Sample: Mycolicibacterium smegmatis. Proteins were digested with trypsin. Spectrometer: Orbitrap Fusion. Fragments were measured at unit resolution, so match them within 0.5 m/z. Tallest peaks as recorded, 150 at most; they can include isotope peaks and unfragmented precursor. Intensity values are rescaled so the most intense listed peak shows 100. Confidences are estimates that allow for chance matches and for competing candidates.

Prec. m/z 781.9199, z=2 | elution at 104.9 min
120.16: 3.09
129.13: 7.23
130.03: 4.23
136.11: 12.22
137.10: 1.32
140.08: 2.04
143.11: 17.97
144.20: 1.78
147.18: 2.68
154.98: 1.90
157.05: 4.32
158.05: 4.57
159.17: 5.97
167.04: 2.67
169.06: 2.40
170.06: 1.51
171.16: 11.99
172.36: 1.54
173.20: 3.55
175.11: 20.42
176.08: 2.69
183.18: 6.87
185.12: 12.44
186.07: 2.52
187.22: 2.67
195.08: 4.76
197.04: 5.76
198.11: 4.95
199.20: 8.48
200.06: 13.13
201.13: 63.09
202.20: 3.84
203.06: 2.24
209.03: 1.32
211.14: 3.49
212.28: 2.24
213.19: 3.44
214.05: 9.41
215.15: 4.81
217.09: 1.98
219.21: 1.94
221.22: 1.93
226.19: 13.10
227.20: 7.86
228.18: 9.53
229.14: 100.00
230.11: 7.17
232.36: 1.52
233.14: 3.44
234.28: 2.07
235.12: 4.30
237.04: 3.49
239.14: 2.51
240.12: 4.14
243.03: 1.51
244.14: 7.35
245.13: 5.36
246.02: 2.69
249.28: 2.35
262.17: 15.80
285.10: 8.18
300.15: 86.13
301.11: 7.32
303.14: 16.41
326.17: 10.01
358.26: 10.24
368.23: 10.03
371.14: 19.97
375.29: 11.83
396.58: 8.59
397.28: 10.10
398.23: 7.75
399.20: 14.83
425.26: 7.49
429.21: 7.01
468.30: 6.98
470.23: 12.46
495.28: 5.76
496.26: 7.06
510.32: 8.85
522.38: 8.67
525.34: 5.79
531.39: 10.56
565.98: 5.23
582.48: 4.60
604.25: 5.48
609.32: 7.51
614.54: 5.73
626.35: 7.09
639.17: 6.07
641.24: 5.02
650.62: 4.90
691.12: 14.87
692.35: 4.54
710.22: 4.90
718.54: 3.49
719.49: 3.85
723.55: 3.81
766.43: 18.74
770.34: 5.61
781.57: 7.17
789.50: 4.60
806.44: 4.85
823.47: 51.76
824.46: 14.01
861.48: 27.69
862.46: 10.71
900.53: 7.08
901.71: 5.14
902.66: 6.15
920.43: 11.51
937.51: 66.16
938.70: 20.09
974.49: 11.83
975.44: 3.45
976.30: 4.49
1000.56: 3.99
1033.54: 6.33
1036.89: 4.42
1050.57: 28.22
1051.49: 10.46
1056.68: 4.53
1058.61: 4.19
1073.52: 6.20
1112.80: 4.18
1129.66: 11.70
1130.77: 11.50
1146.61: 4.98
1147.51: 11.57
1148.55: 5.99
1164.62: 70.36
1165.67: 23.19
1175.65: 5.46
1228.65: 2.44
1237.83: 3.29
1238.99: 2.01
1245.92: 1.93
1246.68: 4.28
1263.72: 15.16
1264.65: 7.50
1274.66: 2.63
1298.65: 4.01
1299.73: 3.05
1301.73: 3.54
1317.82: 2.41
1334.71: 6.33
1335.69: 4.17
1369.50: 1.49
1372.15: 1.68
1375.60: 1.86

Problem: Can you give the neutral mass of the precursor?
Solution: It comes to 1561.825 Da, via (m/z − 1.00728) × 2.

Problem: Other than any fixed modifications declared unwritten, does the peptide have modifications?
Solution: Nope.

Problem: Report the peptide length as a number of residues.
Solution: Peptide length = 14 residues.

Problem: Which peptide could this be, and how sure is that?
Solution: {"DLAVNLNGPFFLSR": 0.99}

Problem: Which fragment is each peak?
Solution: imm F (120.16), y1-NH3 (158.05), y1 (175.11), a2 (201.13), b2-H2O (211.14), b2 (229.14), y2-H2O (244.14), y2 (262.17), b3 (300.15), y3-NH3 (358.26), a4 (371.14), y3 (375.29), b4 (399.20), b5-H2O (495.28), b5-NH3 (496.26), y4 (522.38), b6-NH3 (609.32), b6 (626.35), y6 (766.43), y7-NH3 (806.44), y7 (823.47), y7 M+1 (824.46), y8-NH3 (920.43), y8 (937.51), y8 M+1 (938.70), y9-NH3 (1033.54), y9 (1050.57), y9 M+1 (1051.49), y10-H2O (1146.61), y10-NH3 (1147.51), y10-NH3 M+1 (1148.55), y10 (1164.62), y10 M+1 (1165.67), y11-NH3 (1246.68), y11 (1263.72), y11 M+1 (1264.65), b12 (1301.73), y12 (1334.71), y12 M+1 (1335.69)

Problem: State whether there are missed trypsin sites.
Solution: Zero.

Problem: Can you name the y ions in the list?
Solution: y1, y2, y3, y4, y6, y7, y8, y9, y10, y11 and y12.